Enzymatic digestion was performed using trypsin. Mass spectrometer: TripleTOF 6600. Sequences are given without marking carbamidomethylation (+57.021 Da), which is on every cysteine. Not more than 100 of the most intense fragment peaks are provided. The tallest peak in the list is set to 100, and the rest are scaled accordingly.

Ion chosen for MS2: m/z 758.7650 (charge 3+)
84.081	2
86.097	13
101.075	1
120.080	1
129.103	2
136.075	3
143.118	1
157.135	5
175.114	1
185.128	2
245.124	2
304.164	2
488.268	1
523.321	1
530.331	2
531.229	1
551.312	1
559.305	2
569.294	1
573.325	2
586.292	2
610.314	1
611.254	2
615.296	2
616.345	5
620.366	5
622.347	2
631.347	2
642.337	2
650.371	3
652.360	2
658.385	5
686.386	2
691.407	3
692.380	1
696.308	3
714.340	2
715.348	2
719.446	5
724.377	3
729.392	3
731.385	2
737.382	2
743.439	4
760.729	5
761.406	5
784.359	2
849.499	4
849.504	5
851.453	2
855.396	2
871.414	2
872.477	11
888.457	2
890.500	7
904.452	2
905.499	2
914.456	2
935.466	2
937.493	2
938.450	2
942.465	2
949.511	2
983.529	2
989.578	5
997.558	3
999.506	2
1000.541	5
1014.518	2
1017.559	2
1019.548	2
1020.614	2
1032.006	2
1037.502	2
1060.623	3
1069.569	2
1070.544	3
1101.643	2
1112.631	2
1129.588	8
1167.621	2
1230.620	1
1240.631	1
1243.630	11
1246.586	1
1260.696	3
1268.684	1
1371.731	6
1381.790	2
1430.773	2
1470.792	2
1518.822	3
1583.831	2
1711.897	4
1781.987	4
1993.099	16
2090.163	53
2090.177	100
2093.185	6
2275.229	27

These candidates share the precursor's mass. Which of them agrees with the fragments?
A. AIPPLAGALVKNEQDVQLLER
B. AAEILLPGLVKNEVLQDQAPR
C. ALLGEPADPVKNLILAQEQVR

(A)

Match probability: 0.99
Fragment ions: 304.164 is y2, 530.331 is y4, 658.385 is y5, 872.477 is y7, 1000.541 is y8, 1129.588 is y9, 1243.630 is y10, 1371.731 is y11, 1470.792 is y12, 1993.099 is y18, 2090.163 is y19, 185.128 is b2, 620.366 is b7, 691.407 is b8, 983.529 is y8-NH3, 157.135 is a2, 523.321 is int PLAGAL, 84.081 is imm. K-NH3, 86.097 is imm. L/I